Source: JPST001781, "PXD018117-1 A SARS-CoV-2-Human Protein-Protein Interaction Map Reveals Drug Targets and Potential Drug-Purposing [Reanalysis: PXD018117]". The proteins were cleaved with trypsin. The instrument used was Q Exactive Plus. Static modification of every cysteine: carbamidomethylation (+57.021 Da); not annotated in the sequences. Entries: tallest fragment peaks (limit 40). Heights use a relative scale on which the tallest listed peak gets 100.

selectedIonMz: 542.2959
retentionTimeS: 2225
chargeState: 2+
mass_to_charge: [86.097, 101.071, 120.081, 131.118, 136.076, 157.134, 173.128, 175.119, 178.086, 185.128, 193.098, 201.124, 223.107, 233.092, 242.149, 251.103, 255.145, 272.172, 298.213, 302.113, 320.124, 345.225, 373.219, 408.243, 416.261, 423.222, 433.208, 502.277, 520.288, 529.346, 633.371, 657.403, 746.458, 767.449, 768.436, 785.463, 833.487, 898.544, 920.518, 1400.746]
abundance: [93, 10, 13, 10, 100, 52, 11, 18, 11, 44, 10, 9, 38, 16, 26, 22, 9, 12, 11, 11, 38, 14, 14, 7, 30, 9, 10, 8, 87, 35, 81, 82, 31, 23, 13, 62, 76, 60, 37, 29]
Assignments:
y1: 175.12
y2: 272.17
y3: 373.22
y4: 520.29
y5: 633.37
y6: 746.46
y7: 833.49
y8: 920.52
b2: 251.10
y2-NH3: 255.15
y4-H2O: 502.28
y7-H2O++: 408.24
b2-H2O: 233.09
b3-H2O: 320.12
b4-H2O: 433.21
a2: 223.11
int(SL-CO): 173.13
int(SL): 201.12
imm(L/I): 86.10
imm(F): 120.08
imm(Y): 136.08
Likeliest peptide: YSSLIFTPR, probability 99%
Chemical formula: C51H78N12O14; Calculated mass: 1082.5760 Da; Mass error: +1.1 ppm; Share of listed intensity explained: 57%; Bond coverage: 8 of 8; Neutral mass: 1082.577 Da; Residues whose order the peaks leave open: none